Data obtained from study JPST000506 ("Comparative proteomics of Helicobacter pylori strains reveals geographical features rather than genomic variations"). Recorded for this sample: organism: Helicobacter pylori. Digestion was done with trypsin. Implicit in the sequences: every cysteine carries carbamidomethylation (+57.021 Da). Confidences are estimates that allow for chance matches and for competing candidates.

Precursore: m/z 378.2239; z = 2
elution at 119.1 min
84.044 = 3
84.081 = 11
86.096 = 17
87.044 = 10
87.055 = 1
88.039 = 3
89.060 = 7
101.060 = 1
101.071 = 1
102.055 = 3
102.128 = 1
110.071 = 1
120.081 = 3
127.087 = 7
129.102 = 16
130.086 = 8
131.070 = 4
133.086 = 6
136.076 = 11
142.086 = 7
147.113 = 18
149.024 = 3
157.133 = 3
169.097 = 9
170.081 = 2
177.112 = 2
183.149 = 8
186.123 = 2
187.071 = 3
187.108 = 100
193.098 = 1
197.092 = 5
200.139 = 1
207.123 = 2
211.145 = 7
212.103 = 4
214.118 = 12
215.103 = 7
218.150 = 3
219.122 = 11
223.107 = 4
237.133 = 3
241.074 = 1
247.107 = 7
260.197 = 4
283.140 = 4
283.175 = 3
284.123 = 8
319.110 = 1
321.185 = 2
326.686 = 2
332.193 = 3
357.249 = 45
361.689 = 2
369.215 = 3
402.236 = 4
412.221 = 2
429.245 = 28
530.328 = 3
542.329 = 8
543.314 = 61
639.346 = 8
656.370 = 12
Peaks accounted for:
y1: 147.11
y2: 218.15
y3: 332.19
y4: 429.25
y5: 542.33
y6: 656.37
b2: 214.12
y1-H2O: 129.10
y1-NH3: 130.09
y2-H2O: 200.14
y4-NH3: 412.22
y6-NH3: 639.35
b2-NH3: 197.09
a2: 186.12
precursor-H2O++: 369.22
int(PNA): 283.14
immonium K-NH3: 84.08
immonium L/I: 86.10
immonium N: 87.06
Best match: VNLPNAK, probability 99%
Modified residues: none; Precursor error: -0.6 ppm; Intensity explained: 30%; Bonds covered: 6 of 6; Observed mass: 754.433 Da; Stretches of unproven order: none